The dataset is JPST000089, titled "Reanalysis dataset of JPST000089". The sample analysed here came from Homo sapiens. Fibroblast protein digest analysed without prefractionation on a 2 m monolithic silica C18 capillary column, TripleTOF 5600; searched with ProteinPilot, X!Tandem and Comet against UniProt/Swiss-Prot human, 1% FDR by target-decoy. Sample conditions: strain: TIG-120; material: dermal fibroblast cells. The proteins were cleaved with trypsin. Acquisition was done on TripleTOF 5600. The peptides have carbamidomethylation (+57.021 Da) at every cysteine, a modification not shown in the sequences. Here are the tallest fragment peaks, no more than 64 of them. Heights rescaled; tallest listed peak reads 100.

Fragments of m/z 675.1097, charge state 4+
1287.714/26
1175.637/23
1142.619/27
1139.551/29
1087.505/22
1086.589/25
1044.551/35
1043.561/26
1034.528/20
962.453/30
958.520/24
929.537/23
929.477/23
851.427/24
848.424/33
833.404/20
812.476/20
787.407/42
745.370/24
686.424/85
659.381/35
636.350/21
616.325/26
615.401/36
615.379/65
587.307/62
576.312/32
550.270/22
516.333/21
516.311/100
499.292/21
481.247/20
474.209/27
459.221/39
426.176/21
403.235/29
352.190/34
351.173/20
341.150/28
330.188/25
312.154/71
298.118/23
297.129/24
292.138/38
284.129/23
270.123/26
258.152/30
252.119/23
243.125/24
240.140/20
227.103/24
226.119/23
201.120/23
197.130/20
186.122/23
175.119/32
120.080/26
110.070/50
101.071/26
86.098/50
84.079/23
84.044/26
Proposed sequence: QWQLSHAQVLLHNVDNQAVLLDR (prob. 90%)
PTMs: none; Neutral mass: 2696.410 Da
Peak assignments: y1 175.119; y3 403.235; y4 516.311; y5 615.379; y6 686.424; y9 1043.561; y10 1142.619; b7 851.427; y4-NH3 499.292; b2-NH3 298.118; b3-NH3 426.176; b7-H2O 833.404; b8-NH3 962.453; b10-H2O++ 587.307; a1 101.071; Q-NH3 immonium 84.044; L/I immonium 86.098; H immonium 110.070